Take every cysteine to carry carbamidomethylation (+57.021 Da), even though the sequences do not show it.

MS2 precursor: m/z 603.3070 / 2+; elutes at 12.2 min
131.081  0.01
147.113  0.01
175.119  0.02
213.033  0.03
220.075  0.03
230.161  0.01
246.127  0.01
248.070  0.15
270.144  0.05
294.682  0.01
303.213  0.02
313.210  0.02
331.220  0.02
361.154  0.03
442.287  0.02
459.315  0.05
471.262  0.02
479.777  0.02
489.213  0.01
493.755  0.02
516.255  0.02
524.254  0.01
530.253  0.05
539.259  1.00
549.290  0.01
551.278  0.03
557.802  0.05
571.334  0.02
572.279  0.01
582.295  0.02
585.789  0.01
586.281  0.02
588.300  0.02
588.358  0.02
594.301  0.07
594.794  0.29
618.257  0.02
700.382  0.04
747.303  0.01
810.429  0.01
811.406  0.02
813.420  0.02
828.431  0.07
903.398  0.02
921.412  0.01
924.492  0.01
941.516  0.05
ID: SCLQEERRK (0.99)
Modified residues: only the fixed ones
Mass error: +1.0 ppm
Backbone bonds with an ion: 7 of 8
Protein match: Ankyrin repeat domain-containing protein 17 isoform X1 (LOC113496677, A0A7E5VUF2)
Interpreted peaks:
- 147.113: y1
- 220.075: a2
- 248.070: b2
- 294.682: y4 2+
- 303.213: y2
- 313.210: int(RR)
- 361.154: b3
- 442.287: y3-NH3
- 459.315: y3
- 471.262: y7-NH3 2+
- 479.777: y7 2+
- 489.213: b4
- 530.253: b8 2+
- 551.278: y8-NH3 2+
- 571.334: y4-NH3
- 588.358: y4
- 594.301: prec-H2O 2+
- 594.794: prec-NH3 2+
- 618.257: b5
- 747.303: b6
- 828.431: y6-NH3
- 903.398: b7
- 941.516: y7-NH3

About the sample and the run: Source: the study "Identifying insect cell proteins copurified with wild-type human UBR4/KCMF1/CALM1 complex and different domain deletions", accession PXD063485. The material is from Trichoplusia ni. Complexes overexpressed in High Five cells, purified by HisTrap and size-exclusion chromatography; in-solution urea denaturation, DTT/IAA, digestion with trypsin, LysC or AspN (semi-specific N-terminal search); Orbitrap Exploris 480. Conditions of this sample: strain: High Five cells; material: purified recombinant human UBR4/KCMF1/CALM1 complex with copurified insect proteins; extract: HisTrap affinity and size-exclusion purification. Proteins were digested with trypsin. Spectra were acquired by HCD fragmentation; the instrument was Orbitrap Exploris 480.